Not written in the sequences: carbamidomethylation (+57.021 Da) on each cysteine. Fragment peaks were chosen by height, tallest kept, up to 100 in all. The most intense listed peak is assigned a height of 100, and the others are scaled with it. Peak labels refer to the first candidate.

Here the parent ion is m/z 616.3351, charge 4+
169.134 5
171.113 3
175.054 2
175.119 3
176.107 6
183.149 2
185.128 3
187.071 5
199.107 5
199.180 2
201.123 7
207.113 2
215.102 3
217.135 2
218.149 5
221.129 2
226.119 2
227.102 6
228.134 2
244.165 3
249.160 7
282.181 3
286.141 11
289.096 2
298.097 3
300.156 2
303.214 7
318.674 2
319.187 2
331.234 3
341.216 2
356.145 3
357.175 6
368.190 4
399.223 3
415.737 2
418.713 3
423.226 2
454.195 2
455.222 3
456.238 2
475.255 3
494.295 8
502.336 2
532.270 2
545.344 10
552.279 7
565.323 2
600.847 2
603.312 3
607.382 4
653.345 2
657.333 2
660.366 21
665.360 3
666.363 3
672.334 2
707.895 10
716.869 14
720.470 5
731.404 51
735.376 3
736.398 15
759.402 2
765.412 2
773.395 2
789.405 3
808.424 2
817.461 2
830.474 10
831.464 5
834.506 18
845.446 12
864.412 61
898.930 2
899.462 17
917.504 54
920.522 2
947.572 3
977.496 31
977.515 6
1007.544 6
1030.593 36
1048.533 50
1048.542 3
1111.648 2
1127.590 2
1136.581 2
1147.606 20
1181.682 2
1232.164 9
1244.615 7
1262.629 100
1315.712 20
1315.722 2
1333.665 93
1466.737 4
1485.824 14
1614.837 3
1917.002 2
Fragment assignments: int. AV at 171.11, int. LA at 185.13, int. DA at 187.07, int. LS at 201.12, int. VD at 215.10, int. PLA at 282.18, int. AVD at 286.14, b2 at 298.10, int. ADL at 300.16, y2 at 303.21, int. AVDA at 357.18, b6++ at 368.19, int. IAVD at 399.22, y7++ at 415.74, b3 at 454.20, y4 at 545.34, y10++ at 565.32, y11++ at 600.85, y5 at 660.37, y13++ at 707.90, b13++ at 716.87, y6 at 731.40, b6 at 735.38, b15-NH3++ at 808.42, y7 at 830.47, b7 at 864.41, y8 at 917.50, b8 at 977.50, y9 at 1030.59, b9 at 1048.53, y10-H2O at 1111.65, b10 at 1147.61, b11-H2O at 1244.62, b11 at 1262.63, y12 at 1315.72, b12 at 1333.67, y14 at 1485.82, b15-H2O at 1614.84
First choice: CHRPLAEIAVDAVLSVADLERK (0.99)
Modifications: only the fixed ones
Formula: C106H180N32O33S
Bonds covered: 16 of 21
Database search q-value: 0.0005

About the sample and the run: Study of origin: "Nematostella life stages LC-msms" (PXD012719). The material is from Nematostella vectensis. The peptides result from digestion with trypsin. The spectra were recorded on Q Exactive. Peaks come from MaxQuant's processed lists, in which most multiply charged fragments are given as 1+.